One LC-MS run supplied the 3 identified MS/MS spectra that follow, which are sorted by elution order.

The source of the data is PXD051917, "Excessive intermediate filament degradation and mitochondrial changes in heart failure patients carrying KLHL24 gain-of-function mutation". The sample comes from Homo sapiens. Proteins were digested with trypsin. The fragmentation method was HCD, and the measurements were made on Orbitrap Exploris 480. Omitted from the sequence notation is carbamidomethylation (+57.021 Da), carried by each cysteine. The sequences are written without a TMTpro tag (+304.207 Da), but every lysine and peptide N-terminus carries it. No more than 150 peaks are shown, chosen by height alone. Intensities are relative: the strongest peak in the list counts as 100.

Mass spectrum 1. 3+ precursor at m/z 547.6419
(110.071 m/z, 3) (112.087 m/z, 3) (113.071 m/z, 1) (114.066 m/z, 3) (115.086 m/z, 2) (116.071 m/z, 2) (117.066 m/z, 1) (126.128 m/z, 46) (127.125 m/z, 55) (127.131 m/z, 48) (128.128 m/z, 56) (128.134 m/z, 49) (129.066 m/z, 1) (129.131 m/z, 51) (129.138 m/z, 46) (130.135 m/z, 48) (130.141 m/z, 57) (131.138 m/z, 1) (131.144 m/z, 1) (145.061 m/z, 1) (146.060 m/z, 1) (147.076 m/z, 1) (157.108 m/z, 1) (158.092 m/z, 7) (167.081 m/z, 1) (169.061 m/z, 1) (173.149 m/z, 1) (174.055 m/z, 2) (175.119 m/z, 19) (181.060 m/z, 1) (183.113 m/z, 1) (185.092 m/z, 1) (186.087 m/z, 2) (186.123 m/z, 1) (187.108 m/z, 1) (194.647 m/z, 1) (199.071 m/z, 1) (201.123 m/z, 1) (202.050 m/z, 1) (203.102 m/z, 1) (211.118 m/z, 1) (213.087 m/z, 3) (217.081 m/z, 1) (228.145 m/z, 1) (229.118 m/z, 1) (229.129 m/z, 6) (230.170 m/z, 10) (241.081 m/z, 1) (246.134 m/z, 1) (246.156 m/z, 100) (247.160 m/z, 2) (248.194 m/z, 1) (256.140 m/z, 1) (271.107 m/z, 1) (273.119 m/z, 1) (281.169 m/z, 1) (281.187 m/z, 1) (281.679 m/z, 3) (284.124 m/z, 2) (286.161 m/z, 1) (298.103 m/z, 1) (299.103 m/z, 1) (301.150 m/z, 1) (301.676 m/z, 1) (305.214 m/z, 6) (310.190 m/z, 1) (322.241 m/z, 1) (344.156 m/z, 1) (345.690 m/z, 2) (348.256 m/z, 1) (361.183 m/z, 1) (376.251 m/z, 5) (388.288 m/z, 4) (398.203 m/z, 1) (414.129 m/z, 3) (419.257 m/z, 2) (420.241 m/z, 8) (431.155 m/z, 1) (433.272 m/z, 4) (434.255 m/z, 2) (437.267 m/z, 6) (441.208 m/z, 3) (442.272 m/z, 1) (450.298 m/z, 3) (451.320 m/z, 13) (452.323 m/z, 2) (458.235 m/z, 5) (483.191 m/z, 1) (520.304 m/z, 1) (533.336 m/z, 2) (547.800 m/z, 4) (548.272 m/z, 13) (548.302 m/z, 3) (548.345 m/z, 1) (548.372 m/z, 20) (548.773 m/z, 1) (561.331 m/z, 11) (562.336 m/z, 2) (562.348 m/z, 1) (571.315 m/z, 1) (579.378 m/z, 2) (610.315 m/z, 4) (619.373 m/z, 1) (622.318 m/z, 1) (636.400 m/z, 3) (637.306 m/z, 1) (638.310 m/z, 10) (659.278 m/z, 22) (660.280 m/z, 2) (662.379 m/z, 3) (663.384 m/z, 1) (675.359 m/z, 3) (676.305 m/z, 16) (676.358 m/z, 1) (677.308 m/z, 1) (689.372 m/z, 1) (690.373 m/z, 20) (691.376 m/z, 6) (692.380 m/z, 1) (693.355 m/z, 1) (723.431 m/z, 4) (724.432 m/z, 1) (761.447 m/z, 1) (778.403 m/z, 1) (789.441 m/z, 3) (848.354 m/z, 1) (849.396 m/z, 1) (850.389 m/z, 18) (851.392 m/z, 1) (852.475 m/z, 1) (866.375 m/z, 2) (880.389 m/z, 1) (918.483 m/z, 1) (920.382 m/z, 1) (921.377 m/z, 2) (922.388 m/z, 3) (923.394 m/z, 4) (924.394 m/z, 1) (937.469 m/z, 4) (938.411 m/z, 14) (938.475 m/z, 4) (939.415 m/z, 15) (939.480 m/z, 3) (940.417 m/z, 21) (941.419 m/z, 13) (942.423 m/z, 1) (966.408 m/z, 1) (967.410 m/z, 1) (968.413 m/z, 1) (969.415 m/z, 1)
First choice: AGQEVESGQK (confidence 0.99)
Chemical formula: C57[13C]14H119N15[15N]4O24 | Monoisotopic mass: 1639.9026 Da | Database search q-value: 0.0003 | Taxon: Homo sapiens
Fragment assignments: reporter (130.14); reporter (128.13); reporter (127.13); reporter (129.13); reporter (128.13); reporter (127.13); reporter (130.14); reporter (129.14); reporter (126.13); b4 (690.37); y1 (451.32); b3 (561.33); cleaved tag (305.21); b4 isotope (691.38); b1 (376.25); b2 (433.27); y4 (723.43); a4 (662.38); y3 (636.40); b5 (789.44); y2-17^2 (281.68); y2 (579.38); b3 isotope (562.34); a3 (533.34); y1 isotope (452.32); y2-17 (562.35); y5 (852.48); reporter (131.14); reporter (131.14); y4 isotope (724.43); a1 (348.26); b6 (918.48); b4 2nd isotope (692.38); a4 isotope (663.38); y3-17^2 (310.19); y3-17 (619.37); a5 (761.45)

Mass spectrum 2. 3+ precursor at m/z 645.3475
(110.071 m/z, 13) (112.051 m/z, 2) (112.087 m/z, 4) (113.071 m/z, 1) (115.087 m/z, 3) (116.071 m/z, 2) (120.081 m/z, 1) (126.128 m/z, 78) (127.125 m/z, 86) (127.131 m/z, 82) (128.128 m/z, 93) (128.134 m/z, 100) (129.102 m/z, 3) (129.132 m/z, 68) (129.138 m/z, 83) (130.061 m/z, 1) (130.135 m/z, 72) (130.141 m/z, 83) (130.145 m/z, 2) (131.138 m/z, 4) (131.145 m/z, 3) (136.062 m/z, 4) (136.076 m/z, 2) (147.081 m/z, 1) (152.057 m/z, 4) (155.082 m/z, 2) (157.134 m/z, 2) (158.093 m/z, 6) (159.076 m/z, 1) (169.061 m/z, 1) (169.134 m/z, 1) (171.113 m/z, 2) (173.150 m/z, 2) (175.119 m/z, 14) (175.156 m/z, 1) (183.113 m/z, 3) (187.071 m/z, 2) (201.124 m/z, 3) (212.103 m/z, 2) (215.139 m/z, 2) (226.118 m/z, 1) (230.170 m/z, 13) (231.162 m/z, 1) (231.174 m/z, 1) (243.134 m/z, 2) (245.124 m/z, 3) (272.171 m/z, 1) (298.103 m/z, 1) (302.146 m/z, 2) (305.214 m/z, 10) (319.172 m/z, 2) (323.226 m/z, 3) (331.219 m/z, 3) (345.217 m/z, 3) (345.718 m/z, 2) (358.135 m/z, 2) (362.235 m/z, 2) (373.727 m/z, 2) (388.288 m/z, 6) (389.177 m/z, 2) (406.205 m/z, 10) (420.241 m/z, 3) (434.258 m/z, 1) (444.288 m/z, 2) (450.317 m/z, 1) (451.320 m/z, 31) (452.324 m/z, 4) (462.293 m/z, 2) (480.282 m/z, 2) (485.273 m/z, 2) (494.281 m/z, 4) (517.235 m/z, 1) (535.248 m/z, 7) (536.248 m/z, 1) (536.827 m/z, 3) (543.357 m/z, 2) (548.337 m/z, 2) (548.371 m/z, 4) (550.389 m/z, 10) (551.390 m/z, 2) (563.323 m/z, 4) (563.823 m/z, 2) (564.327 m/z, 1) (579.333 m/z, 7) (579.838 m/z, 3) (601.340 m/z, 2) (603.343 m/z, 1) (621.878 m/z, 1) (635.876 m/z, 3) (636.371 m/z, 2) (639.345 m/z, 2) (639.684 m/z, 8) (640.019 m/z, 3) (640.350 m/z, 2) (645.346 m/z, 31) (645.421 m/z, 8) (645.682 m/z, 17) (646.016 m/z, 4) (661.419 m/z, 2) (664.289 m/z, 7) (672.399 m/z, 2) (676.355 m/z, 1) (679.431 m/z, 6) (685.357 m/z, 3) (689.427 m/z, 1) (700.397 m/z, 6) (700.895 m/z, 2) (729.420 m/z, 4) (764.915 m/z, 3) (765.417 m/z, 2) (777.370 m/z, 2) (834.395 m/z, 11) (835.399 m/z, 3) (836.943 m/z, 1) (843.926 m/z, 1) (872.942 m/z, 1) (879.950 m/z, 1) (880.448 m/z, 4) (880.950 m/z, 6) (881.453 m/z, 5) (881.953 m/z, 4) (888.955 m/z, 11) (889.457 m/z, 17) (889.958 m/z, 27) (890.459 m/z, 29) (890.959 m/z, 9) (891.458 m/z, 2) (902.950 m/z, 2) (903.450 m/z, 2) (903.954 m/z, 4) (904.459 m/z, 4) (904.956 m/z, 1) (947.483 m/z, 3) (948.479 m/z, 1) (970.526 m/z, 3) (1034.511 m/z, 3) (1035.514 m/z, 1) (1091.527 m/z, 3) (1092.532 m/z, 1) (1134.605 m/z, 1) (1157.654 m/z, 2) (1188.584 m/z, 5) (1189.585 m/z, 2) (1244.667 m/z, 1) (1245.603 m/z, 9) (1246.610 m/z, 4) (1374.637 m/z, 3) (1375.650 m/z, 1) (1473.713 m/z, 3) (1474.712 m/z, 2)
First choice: RVEGPGSLGLEESGSR (confidence 0.99)
Chemical formula: C74[13C]7H137N23[15N]2O29 | Monoisotopic mass: 1933.0190 Da | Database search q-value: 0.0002 | Taxon: Homo sapiens
Fragment assignments: reporter (128.13); reporter (128.13); reporter (127.13); reporter (129.14); reporter (130.14); reporter (127.13); reporter (126.13); reporter (130.14); reporter (129.13); parent^3 (645.35); parent^3 isotope (645.68); y1 (175.12); y8 (834.40); y4 (406.21); cleaved tag (305.21); y13 (1245.60); b9^2 (579.33); y5 (535.25); y6 (664.29); y1-17 (158.09); b11^2 (700.40); y12 (1188.58); y13 isotope (1246.61); imm. R-17 (112.09); parent^3 2nd isotope (646.02); b7^2 (494.28); reporter (131.14); b4-17 (729.42); y14 (1374.64); b3^2 (345.22); y9 (947.48); b10^2 (635.88); y15 (1473.71); y10 (1034.51); b7-17 (970.53); b12^2 (764.92); b9^2 isotope (579.84); reporter (131.15); y8 isotope (835.40); y11 (1091.53); y2-17 (245.12); y7 (777.37); b12^2 isotope (765.42); b2-17 (543.36); b11^2 isotope (700.90); b3-17 (672.40); parent-18^3 (639.35); y15 isotope (1474.71); y4-17 (389.18); b4^2 (373.73); b9 (1157.65); y12 isotope (1189.59); int. GPG (212.10); y3 (319.17); b7-18^2 (485.27); y3-17 (302.15); reporter (130.15); b3^2 isotope (345.72); b1^2 (231.16); y9 isotope (948.48); y11 isotope (1092.53); y5 isotope (536.25); y14 isotope (1375.65); b3 (689.43); y10 isotope (1035.51); y5-18 (517.24); b14^2 (836.94)

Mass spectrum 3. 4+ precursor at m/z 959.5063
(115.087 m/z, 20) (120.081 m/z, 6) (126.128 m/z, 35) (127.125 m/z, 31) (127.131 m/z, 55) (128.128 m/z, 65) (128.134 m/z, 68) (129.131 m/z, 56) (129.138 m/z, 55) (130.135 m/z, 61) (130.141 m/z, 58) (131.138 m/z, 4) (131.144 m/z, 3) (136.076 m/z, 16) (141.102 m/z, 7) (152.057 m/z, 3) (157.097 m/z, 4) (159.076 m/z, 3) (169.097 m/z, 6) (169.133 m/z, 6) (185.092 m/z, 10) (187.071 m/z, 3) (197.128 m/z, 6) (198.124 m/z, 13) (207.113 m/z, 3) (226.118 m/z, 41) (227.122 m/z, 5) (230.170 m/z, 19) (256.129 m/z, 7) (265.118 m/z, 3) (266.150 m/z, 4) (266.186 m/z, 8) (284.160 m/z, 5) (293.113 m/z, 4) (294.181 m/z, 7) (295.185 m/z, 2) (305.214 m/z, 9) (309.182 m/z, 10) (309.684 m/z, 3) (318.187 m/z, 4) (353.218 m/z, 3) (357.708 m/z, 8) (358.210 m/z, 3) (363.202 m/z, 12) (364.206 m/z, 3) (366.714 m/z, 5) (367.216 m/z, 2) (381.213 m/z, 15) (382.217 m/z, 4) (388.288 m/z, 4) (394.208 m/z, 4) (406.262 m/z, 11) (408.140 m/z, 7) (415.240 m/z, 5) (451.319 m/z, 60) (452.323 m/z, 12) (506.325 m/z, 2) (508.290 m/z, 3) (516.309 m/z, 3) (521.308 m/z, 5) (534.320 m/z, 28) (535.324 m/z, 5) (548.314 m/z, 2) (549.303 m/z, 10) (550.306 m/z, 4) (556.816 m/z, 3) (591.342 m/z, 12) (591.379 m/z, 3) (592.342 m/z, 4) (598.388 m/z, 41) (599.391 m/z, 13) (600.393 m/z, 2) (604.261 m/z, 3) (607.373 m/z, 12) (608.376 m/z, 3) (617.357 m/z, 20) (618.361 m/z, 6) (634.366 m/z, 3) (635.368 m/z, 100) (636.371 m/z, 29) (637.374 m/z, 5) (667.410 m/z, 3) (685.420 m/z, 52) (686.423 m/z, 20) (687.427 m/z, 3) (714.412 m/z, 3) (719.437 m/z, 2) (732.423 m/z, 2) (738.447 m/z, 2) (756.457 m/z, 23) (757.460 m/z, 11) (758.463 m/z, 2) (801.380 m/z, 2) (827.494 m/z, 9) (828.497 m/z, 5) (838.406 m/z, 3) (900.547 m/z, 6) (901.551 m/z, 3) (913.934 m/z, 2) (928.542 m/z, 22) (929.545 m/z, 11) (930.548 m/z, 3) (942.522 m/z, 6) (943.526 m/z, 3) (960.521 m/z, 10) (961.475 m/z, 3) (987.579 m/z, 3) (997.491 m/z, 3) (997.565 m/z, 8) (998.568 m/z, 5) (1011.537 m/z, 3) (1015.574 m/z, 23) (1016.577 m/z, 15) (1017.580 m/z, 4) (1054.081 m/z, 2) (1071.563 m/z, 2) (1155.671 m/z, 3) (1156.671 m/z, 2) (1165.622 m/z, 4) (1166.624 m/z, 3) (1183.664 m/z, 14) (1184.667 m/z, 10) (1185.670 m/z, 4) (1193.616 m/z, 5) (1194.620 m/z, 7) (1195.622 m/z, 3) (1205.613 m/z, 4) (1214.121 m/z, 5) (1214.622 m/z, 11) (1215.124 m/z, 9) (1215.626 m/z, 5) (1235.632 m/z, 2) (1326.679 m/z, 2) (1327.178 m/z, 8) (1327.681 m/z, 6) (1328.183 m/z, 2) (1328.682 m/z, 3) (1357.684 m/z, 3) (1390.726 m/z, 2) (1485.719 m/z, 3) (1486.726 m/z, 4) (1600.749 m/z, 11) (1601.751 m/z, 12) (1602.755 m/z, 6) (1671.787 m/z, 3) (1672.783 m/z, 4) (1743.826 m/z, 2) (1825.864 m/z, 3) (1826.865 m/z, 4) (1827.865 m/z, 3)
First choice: TQTPPVSPAPQPTEERLPSSPVYEDAASFK (confidence 0.99)
Chemical formula: C159[13C]14H270N38[15N]4O55 | Monoisotopic mass: 3833.9973 Da | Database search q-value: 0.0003 | Taxon: Homo sapiens
Fragment assignments: b3 (635.37); reporter (128.13); reporter (128.13); reporter (130.14); y1 (451.32); reporter (130.14); reporter (129.13); reporter (129.14); reporter (127.13); y3 (685.42); int. PQ (226.12); y2 (598.39); reporter (126.13); reporter (127.13); b3 isotope (636.37); b2 (534.32); y4 (756.46); b7 (1015.57); b6 (928.54); y3 isotope (686.42); b3-18 (617.36); imm. Y (136.08); b7 isotope (1016.58); int. PPVS (381.21); b9 (1183.66); int. PQ-28 (198.12); y2 isotope (599.39); a3 (607.37); y1 isotope (452.32); b1 (406.26); y4 isotope (757.46); b6 isotope (929.55); y19^2 isotope (1214.62); int. PPVSPA (549.30); b9 isotope (1184.67); int. SP (185.09); y19^2 2nd isotope (1215.12); y5 (827.49); cleaved tag (305.21); b7-18 (997.57); int. SPA (256.13); int. PA-28 (141.10); b20-17^2 (1194.62); int. PPV (294.18); int. YED (408.14); int. PV-28 (169.13); int. PA (169.10); imm. F (120.08); b3-18 isotope (618.36); y6 (942.52); int. PV (197.13); a6 (900.55); b2 isotope (535.32); b7-18 isotope (998.57); b3 2nd isotope (637.37); int. PQ isotope (227.12); y19^2 (1214.12); y19^2 3rd isotope (1215.63); int. PVS (284.16); y5 isotope (828.50); y19-17^2 (1205.61); int. SP-28 (157.10); int. PAPQ (394.21); int. YE (293.11); int. PPVS isotope (382.22); b9 2nd isotope (1185.67); int. PAP (266.15); int. PPVSPA isotope (550.31); b7 2nd isotope (1017.58); reporter (131.14); int. DA (187.07); y3 2nd isotope (687.43); a6 isotope (901.55); b2-18 (516.31); int. PVYED (604.26); b6 2nd isotope (930.55); a3 isotope (608.38); a7 (987.58); y6 isotope (943.53); y3-18 (667.41); b4-18 (714.41); reporter (131.14); int. AS (159.08); a9 (1155.67); int. YE-28 (265.12); y4-18 (738.45); y4 2nd isotope (758.46); y2 2nd isotope (600.39); y21^2 (1326.68); a9 isotope (1156.67); a2 (506.33); y7 (1071.56); int. PPV isotope (295.19); b4 (732.42)